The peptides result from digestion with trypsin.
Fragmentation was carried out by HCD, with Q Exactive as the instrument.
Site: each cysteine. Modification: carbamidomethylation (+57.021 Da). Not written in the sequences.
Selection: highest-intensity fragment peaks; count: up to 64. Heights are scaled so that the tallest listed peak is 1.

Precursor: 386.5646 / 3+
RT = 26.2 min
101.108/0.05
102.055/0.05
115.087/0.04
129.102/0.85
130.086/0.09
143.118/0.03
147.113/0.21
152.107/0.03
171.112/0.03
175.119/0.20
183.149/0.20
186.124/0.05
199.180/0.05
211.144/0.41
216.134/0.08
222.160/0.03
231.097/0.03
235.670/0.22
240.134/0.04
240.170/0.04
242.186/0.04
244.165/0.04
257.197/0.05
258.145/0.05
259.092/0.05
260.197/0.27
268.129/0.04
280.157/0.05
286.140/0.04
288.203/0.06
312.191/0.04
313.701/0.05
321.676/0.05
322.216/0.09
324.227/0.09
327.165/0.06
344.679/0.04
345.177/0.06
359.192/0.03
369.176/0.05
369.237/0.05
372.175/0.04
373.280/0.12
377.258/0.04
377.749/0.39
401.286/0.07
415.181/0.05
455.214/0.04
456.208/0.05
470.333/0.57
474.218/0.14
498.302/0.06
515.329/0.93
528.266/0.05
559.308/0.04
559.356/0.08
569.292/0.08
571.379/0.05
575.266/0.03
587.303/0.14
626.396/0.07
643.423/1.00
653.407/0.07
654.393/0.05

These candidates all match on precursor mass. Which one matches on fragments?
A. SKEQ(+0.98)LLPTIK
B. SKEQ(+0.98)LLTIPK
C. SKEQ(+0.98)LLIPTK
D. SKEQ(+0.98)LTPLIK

Final answer: D, SKEQ(+0.98)LTPLIK. Matching b and y ions: 7 for A, 7 for B, 6 for C and 11 for D.

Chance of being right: 99%
Fragment assignments:
* 101.108 = K immonium
* 102.055 = E immonium
* 129.102 = y1-H2O
* 130.086 = y1-NH3
* 147.113 = y1
* 216.134 = b2
* 235.670 = y4^2+
* 242.186 = y2-H2O
* 260.197 = y2
* 312.191 = int(LTP)
* 324.227 = int(PLI)
* 327.165 = b3-H2O
* 344.679 = b6^2+
* 345.177 = b3
* 372.175 = int(EQ(+0.98)L)
* 373.280 = y3
* 456.208 = b4-H2O
* 470.333 = y4
* 474.218 = b4
* 559.308 = a5
* 569.292 = b5-H2O
* 571.379 = y5
* 587.303 = b5